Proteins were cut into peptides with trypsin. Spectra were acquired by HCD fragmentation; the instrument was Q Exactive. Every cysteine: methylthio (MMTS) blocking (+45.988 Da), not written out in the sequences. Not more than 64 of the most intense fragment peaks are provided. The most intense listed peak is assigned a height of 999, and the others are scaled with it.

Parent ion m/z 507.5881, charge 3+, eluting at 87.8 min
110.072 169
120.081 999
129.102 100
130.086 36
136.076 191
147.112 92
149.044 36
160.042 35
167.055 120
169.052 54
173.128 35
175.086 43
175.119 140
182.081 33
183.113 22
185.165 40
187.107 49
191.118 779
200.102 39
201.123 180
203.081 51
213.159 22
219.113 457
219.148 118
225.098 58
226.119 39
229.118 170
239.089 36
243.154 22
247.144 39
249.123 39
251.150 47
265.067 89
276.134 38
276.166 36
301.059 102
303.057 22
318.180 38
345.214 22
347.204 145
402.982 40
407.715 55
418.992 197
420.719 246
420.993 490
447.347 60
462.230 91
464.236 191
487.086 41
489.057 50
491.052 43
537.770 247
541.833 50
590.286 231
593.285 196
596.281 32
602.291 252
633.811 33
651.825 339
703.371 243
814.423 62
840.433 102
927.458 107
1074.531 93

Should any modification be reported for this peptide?
The answer is no.

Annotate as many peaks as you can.
175.119 -> y1 +R, 276.166 -> y2 +T, 347.204 -> y3 +A, 462.230 -> y4 +D, 590.286 -> y5 +Q, 703.371 -> y6 +L, 840.433 -> y7 +H, 420.719 -> y7^2, 927.458 -> y8 +S, 464.236 -> y8^2, 1074.531 -> y9 +F, 537.770 -> y9^2, 602.291 -> y10^2 +E, 651.825 -> y11^2 +V, 219.113 -> b2 +AF, 318.180 -> b3 +V, 593.285 -> y10-H2O^2, 191.118 -> a2, 201.123 -> internal VE-CO, 219.148 -> internal FV-CO, 225.098 -> internal SH, 229.118 -> internal VE, 247.144 -> internal FV, 251.150 -> internal HL, 110.072 -> H immonium, 120.081 -> F immonium

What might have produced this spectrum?
AFVEFSHLQDATR (99%)

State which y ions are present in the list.
y1, y2, y3, y4, y5, y6, y7, y8, y9, y10 and y11.

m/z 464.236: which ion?
m/z 464.236 = y8^2; the last 8 residues (SHLQDATR), charge 2+.

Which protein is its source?
RNA-binding protein 10 (RBM10, P98175), residues 174 to 186.

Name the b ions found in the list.
b2 and b3.